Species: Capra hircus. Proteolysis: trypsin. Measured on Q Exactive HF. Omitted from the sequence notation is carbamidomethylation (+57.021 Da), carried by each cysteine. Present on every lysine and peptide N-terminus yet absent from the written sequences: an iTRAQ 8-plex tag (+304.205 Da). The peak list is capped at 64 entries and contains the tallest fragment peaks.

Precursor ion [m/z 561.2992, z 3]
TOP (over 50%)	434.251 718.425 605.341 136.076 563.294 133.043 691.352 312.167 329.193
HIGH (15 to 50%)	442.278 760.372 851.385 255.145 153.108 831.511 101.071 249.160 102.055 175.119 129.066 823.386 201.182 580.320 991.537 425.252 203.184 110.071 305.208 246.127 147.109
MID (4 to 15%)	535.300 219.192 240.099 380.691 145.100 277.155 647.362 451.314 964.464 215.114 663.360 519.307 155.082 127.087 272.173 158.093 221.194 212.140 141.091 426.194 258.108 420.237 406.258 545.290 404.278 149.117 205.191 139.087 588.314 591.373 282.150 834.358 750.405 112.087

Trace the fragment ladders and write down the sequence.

Precursor at m/z 561.2992 and 3+, hence neutral mass 1680.876 Da.

y ions, from the C-terminus, starting at water plus a proton (19.018):
y1 175.119: +156.101 = R
y2 272.173: +97.054 = P
y3 329.193: +57.020 = G
y4 442.278: +113.085 = L/I
y5 605.341: +163.063 = Y
y6 718.425: +113.084 = L/I
y7 831.511: +113.086 = L/I
y8 991.537: +160.026 = C(+57.02)
MH+ exceeds the last y ion by 690.35, corresponding to an unread stretch

b ions in order from the N-terminus, measured from a proton (1.007):
b1 434.251: +433.244 = E with the terminal +304.21
b2 563.294: +129.043 = E
b3 691.352: +128.058 = Q
b4 851.385: +160.033 = C(+57.02)
b5 964.464: +113.079 = L/I

The matching peptide is EEQCILYLGPR; 1680.881 Da is its calculated mass. The mass differences alone cannot distinguish L from I.

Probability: 0.99
Peak assignments:
| m/z | ion |
|---|---|
| 101.07 | immonium Q |
| 102.06 | immonium E |
| 112.09 | immonium R-NH3 |
| 127.09 | GP-CO internal |
| 133.04 | immonium C(cam) |
| 136.08 | immonium Y |
| 155.08 | GP internal |
| 158.09 | y1-NH3 |
| 175.12 | y1 |
| 240.10 | EQ-H2O internal |
| 249.16 | LY-CO internal |
| 255.15 | y2-NH3 |
| 258.11 | EQ internal |
| 272.17 | y2 |
| 277.16 | LY internal |
| 312.17 | y3-NH3 |
| 329.19 | y3 |
| 406.26 | a1 |
| 425.25 | y4-NH3 |
| 434.25 | b1 |
| 442.28 | y4 |
| 535.30 | a2 |
| 545.29 | b2-H2O |
| 563.29 | b2 |
| 588.31 | y5-NH3 |
| 605.34 | y5 |
| 663.36 | a3 |
| 691.35 | b3 |
| 718.43 | y6 |
| 831.51 | y7 |
| 834.36 | b4-NH3 |
| 851.39 | b4 |
| 964.46 | b5 |
| 991.54 | y8 |